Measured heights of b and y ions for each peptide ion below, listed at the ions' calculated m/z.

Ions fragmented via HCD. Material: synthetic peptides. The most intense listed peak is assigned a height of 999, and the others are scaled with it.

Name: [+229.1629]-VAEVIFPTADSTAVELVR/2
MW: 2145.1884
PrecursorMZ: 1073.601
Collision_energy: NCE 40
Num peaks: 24
175.119 300 y1
274.187 70 y2
329.239 430 b1
387.271 150 y3
400.276 320 b2
516.314 40 y4
529.318 999 b3
615.382 20 y5
628.387 659 b4
686.420 40 y6
741.471 380 b5
787.467 20 y7
874.499 380 y8
888.539 190 b6
989.526 30 y9
1060.563 30 y10
1086.640 10 b8
1161.611 30 y11
1258.664 190 y12
1405.732 90 y13
1518.816 50 y14
1617.885 20 y15
1746.927 10 y16
1817.964 10 y17

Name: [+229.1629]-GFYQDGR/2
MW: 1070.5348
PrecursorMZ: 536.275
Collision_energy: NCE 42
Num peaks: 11
175.119 140 y1
232.140 999 y2
287.192 120 b1
347.167 40 y3
434.260 240 b2
475.226 10 y4
597.323 130 b3
638.289 20 y5
725.382 50 b4
785.358 10 y6
840.409 110 b5

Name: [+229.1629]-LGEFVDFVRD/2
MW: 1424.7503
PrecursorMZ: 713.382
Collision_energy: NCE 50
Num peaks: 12
290.146 160 y2
343.254 350 b1
389.214 80 y3
400.276 280 b2
529.318 999 b3
536.283 430 y4
651.310 30 y5
676.387 509 b4
750.378 10 y6
775.455 90 b5
890.482 380 b6
897.446 40 y7

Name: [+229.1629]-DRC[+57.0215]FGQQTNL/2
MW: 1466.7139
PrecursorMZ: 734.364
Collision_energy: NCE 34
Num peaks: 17
132.102 40 y1
246.145 160 y2
345.197 310 b1
347.193 60 y3
433.213 140 b5++
475.251 30 y4
497.242 330 b6++
501.298 100 b2
561.272 729 b7++
611.795 470 b8++
668.817 999 b9++
808.397 50 b4
865.419 100 b5
993.477 250 b6
1121.536 110 b7
1123.531 130 y9
1222.584 50 b8

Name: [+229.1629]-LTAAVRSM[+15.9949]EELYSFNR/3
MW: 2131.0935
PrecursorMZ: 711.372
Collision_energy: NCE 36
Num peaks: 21
175.119 999 y1
289.162 113 y2
343.254 415 b1
421.276 302 b6++
436.230 170 y3
444.302 170 b2
464.793 113 b7++
523.262 358 y4
538.310 75 b8++
586.376 942 b4
602.831 113 b9++
667.353 245 b10++
685.445 509 b5
686.326 490 y5
723.895 283 b11++
799.410 603 y6
805.427 226 b12++
848.943 283 b13++
928.452 471 y7
979.498 207 b15++
1057.495 302 y8

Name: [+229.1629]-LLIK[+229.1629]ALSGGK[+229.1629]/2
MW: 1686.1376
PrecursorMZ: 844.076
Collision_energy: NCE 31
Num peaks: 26
343.254 799 b1
376.276 260 y1
433.297 200 y2
456.338 769 b2
490.319 559 y3
499.362 60 b5++
555.904 100 b6++
559.869 310 y7++
569.422 749 b3
577.351 849 y4
599.420 100 b7++
616.411 310 y8++
627.931 40 b8++
656.442 50 b9++
672.953 869 y9++
690.435 569 y5
761.472 999 y6
926.680 839 b4
997.717 579 b5
1110.802 629 b6
1118.730 859 y7
1197.833 370 b7
1231.814 539 y8
1254.855 130 b8
1311.876 160 b9
1344.898 639 y9

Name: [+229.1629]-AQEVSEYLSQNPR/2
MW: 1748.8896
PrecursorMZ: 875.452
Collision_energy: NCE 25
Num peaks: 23
175.119 260 y1
272.172 539 y2
301.207 829 b1
386.215 200 y3
429.266 470 b2
558.308 799 b3
601.305 330 y5
657.377 689 b4
714.389 220 y6
744.409 300 b5
873.452 879 b6
877.453 749 y7
1006.495 190 y8
1036.515 470 b7
1093.527 999 y9
1149.599 669 b8
1192.596 779 y10
1236.631 210 b9
1321.638 370 y11
1364.690 240 b10
1449.697 669 y12
1478.732 649 b11
1575.785 160 b12